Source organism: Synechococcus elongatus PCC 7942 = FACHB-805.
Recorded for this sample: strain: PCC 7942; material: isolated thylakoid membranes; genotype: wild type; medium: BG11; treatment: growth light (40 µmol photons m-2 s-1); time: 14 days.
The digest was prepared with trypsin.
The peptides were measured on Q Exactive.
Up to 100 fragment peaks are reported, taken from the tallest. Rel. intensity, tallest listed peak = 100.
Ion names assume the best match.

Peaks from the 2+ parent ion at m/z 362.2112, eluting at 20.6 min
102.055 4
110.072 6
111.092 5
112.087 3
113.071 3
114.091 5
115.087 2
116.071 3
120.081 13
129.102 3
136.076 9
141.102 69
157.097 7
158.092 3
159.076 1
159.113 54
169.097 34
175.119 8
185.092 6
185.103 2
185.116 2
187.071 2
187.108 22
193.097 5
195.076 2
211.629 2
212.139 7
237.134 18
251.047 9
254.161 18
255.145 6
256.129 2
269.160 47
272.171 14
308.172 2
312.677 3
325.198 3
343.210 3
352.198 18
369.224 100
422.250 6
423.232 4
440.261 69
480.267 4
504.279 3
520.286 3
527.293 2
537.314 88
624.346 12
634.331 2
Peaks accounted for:
mz,ion
116.07,y1
272.17,y2
369.22,y3
440.26,y4
537.31,y5
269.16,y5^2+
624.35,y6
312.68,y6^2+
187.11,b2
254.16,y2-18
255.15,y2-17
352.20,y3-17
422.25,y4-18
423.23,y4-17
520.29,y5-17
169.10,b2-18
159.11,a2
157.10,int(SP-28)
185.09,int(SP)
256.13,int(SPA)
325.20,int(APR)
112.09,imm. R-17
Candidates, best first: {"VSPAPRP": 0.99}
Elemental formula: C32H54N10O9
Theoretical neutral mass: 722.4075 Da
Intensity explained: 73%
Backbone bonds with an ion: 6 of 6
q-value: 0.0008
Precursor neutral mass: 722.408 Da